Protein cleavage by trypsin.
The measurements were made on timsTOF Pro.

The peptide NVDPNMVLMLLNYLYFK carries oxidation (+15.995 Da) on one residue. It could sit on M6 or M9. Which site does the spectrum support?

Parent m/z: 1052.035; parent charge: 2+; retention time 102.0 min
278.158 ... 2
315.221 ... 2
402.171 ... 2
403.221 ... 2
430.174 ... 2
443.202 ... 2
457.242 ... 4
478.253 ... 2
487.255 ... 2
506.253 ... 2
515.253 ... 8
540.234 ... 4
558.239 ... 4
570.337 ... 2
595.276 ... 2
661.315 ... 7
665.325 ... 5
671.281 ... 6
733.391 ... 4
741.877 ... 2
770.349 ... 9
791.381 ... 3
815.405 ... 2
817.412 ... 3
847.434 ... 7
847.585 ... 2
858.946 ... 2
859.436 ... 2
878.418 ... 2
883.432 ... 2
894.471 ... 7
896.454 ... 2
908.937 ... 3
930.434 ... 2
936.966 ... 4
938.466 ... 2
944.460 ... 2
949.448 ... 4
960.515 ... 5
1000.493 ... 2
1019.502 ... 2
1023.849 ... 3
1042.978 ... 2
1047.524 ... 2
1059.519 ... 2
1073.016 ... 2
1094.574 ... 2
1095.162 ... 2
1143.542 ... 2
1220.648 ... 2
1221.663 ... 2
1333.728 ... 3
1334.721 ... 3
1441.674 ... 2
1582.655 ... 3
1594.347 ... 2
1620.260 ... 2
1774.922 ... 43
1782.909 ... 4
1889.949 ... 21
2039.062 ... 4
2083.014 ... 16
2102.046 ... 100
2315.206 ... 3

The modification is placed on M9, which gives NVDPNMVLM[Oxidation]LLNYLYFK. Checked against b6+ at 671.281, b7+ at 770.349 and y10+ at 1333.728: M9 fits, no fit for M6.

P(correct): 0.99
What each peak is: 1774.922 -> y14+; 1889.949 -> y15+; 770.349 -> b7+; 847.434 -> y6+; 671.281 -> b6+; 960.515 -> y7+; 457.242 -> y3+; 540.234 -> b5+; 936.966 -> y15-NH3++; 733.391 -> y5+; 1334.721 -> y10+ isotope; 1333.728 -> y10+; 883.432 -> b8+; 1220.648 -> y9+; 1143.542 -> b10+